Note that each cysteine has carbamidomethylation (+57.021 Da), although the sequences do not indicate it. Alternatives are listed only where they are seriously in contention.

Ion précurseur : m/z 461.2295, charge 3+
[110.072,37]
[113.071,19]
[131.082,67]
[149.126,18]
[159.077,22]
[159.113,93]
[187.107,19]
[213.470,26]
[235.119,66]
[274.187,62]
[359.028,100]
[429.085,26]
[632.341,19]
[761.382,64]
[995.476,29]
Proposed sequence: ASVEPHEQTEVR
Estimated confidence: fairly high, 90%
Modifications: none | Chemical formula: C57H92N18O22 | Error: +2.4 ppm | Share of listed intensity explained: 67% | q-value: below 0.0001
Annotated peaks: [(110.072, "immonium H"), (131.082, "a2+"), (159.077, "b2+"), (159.113, "int SV-CO"), (187.107, "int SV"), (235.119, "int PH"), (274.187, "y2+"), (632.341, "y5+"), (761.382, "y6+")]

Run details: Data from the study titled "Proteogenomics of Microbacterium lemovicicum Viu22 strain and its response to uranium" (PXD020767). Biological source: Microbacterium sp. LEw-1055. Digestion enzyme: trypsin. Acquisition instrument: Q Exactive HF.